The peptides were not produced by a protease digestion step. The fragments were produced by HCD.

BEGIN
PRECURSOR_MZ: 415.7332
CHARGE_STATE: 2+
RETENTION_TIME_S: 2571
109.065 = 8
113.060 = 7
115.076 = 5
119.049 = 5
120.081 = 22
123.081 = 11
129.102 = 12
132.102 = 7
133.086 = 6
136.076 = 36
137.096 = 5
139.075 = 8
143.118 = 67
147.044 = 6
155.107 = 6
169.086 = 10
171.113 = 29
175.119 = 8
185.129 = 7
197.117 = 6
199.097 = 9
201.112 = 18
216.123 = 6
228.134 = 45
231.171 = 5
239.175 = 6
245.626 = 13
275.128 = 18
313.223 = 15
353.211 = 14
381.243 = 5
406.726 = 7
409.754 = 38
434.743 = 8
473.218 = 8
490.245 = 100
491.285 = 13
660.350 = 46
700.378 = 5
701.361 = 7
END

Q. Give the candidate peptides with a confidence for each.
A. GLGLPMSR
ID confidence: 95%

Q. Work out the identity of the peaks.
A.
143.118  a2
171.113  b2
175.119  y1
228.134  b3
245.626  y4²⁺
406.726  precursor-H2O²⁺
473.218  y4-NH3
490.245  y4
660.350  y6

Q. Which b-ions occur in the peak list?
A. b2 and b3.

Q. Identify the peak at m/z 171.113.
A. Assignment for m/z 171.113: b2, i.e. the first 2 residues (GL), charge 1+.

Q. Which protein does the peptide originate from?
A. Clathrin interactor 1 (Clint1, Q99KN9), residues 457 to 464.

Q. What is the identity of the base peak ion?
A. m/z 490.245 is labelled y4, which refers to the last 4 residues (PMSR), charge 1+.